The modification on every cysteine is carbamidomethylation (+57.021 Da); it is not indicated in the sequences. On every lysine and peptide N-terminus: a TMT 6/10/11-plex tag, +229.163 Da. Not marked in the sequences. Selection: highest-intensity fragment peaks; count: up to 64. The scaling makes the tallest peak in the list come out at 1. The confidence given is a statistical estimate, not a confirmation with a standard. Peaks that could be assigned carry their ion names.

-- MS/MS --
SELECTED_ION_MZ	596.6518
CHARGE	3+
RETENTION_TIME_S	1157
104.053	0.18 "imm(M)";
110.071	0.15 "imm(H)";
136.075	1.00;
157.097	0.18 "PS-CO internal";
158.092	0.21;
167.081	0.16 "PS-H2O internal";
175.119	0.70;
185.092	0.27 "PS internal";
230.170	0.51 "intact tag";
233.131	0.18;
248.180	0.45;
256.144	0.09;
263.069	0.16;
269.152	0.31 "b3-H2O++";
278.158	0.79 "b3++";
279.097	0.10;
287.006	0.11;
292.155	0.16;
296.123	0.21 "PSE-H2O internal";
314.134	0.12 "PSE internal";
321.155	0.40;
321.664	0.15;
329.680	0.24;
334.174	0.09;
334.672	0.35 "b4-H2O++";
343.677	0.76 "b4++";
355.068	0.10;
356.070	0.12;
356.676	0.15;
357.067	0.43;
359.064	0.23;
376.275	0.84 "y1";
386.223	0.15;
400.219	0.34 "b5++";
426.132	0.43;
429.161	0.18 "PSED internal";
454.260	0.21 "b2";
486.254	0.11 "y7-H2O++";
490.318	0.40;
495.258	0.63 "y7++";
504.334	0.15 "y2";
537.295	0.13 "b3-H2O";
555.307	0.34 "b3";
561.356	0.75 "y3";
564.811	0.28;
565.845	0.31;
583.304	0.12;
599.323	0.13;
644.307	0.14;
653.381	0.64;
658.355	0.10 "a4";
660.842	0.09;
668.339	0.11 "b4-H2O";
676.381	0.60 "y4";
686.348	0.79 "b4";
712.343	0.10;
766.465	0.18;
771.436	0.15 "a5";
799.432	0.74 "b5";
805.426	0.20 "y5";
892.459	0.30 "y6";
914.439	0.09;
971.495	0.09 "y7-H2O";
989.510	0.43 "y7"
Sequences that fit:
1) SHTMLPSEDGQK | almost certain, 99%
Mods: only the fixed ones
Monoisotopic mass: 1786.9289 Da
Mass error: +2.6 ppm
Intensity explained: 58%
Bond coverage: 10 of 11
Neutral mass: 1786.934 Da
Stretches of unproven order: S1-H2

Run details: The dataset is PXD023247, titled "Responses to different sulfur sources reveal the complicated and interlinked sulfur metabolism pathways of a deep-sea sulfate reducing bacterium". The analysed material came from Oceanidesulfovibrio marinus. Experimental condition: run type: fraction series; strain: CS1; material: cells. The sample was digested using trypsin. Note that the data were acquired on Q Exactive Plus with HCD fragmentation.